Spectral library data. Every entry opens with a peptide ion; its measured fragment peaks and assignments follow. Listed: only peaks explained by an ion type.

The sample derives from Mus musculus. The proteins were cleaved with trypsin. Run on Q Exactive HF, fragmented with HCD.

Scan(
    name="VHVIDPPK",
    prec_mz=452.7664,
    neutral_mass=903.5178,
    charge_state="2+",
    mz=[70.066, 72.081, 84.081, 86.097, 110.072, 129.103, 130.086, 147.113, 195.113, 209.140, 226.155, 237.135, 244.166, 323.208, 336.203, 341.219, 403.232, 449.286, 465.246, 546.306, 564.316, 668.399],
    i=[11, 6, 6, 56, 11, 6, 3, 9, 3, 10, 6, 60, 29, 4, 24, 100, 4, 2, 18, 2, 15, 7],
    ion=["imm. P", "imm. V", "imm. K-NH3", "imm. L/I", "imm. H", "y(1)-H2O", "y(1)-NH3", "y(1)", "int PP", "a(2)", "y(2)-H2O", "b(2)", "y(2)", "y(3)-H2O", "b(3)", "y(3)", "y(7)^2+", "b(4)", "int HVID", "b(5)-H2O", "b(5)", "y(6)"]
)
Match probability: 99%

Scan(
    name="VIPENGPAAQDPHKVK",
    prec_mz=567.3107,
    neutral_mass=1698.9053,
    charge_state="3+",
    mz=[129.103, 130.087, 147.113, 185.165, 213.160, 246.180, 304.698, 341.145, 374.279, 496.591, 545.804, 574.322, 608.390, 622.815, 631.336, 695.862, 723.420, 744.383, 922.505, 1147.604],
    i=[78, 25, 32, 100, 21, 14, 33, 15, 10, 44, 14, 15, 76, 13, 24, 11, 14, 51, 15, 13],
    ion=["y(1)-H2O", "y(1)-NH3", "y(1)", "a(2)", "b(2)", "y(2)", "y(5)^2+", "int PEN", "y(3)", "y(14)^3+", "y(10)^2+", "y(11)^2+", "y(5)", "y(12)-NH3^2+", "y(12)^2+", "y(13)^2+", "y(6)", "y(14)^2+", "y(8)", "y(11)"]
)
Match probability: 99%